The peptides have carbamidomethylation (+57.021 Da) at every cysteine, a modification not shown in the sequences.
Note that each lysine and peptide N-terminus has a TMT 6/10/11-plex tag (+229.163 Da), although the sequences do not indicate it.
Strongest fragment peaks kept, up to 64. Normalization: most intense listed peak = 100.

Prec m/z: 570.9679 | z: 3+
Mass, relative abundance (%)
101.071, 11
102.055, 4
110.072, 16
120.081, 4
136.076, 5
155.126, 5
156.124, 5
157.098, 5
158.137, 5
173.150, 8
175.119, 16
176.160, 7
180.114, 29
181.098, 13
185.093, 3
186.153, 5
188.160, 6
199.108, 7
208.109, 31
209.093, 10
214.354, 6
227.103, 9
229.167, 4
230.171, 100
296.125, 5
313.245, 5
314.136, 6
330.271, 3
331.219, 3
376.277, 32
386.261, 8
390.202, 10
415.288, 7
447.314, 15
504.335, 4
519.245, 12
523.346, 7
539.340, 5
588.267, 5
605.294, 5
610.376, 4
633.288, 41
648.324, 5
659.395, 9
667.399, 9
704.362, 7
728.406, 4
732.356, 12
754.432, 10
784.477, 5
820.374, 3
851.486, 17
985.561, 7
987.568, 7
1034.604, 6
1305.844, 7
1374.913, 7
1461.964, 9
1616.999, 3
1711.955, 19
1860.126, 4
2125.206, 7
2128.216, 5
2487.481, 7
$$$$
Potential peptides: {"CENVQPSGSFK": 0.99}
Molecular formula: C68[13C]8H121N17[15N]2O23S | Theoretical neutral mass: 1709.8813 Da | Share of listed intensity explained: 43% | Organism: Homo sapiens | Observed mass: 1709.882 Da | Residues the ladder does not order: none
What each peak is: [(376.277, "y1"), (523.346, "y2"), (610.376, "y3"), (667.399, "y4"), (754.432, "y5"), (851.486, "y6"), (390.202, "b1"), (519.245, "b2"), (633.288, "b3"), (732.356, "b4"), (605.294, "a3"), (704.362, "a4"), (101.071, "Imm-Q"), (102.055, "Imm-E"), (120.081, "Imm-F"), (230.171, "whole tag")]

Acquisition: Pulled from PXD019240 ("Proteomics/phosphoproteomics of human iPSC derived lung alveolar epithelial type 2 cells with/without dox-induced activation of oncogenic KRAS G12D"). Sampled organism(s): Homo sapiens. Sample conditions: strain: iPSC line with NKX2-1 GFP and SFTPC tdTomato reporters; material: iPSC-derived alveolar epithelial type 2 cells; genotype: doxycycline-inducible KRAS G12D in AAVS1; extract: whole proteome; tmt mix: doxycycline vs vehicle. Cleavage enzyme: trypsin. The mass spectrometer was Q Exactive HF-X. These are deconvoluted peaks, so an ion of higher charge, the precursor included, can appear at its 1+ m/z.